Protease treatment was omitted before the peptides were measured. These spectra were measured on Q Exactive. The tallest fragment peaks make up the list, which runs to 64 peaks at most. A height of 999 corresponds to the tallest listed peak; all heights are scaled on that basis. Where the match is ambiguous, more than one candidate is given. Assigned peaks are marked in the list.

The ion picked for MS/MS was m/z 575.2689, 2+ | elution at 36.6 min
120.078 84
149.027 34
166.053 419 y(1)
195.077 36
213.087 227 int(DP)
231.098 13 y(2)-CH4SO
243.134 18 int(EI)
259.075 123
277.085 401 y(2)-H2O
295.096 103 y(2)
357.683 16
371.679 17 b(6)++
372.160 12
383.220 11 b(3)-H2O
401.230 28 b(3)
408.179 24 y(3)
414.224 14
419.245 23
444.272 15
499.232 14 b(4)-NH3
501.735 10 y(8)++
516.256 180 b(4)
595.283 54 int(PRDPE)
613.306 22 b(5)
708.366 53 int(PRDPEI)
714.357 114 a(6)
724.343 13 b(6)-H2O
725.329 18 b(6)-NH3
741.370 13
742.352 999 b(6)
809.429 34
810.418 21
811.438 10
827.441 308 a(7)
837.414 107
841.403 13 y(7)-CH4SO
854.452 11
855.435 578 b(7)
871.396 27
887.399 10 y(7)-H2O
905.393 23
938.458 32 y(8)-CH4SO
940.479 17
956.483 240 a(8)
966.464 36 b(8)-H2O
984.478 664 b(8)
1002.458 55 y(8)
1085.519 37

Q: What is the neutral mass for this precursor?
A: 1148.523 Da [(m/z − 1.00728) × 2].

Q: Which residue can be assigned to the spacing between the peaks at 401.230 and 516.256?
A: The gap comes to 115.026. The residue that fits is aspartate (D), residue mass 115.027.

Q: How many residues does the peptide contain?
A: It contains 9 residues.

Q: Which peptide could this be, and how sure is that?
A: FPRDPEIEM(+15.99)
Certainty: 0.99

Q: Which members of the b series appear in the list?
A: b3, b4, b5, b6, b7 and b8.

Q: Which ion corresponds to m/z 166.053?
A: The signal at m/z 166.053 corresponds to y(1), namely the last residue (M), charge 1+.

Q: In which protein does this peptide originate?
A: Vascular cell adhesion protein 1 (VCAM1, P19320), residues 403 to 411.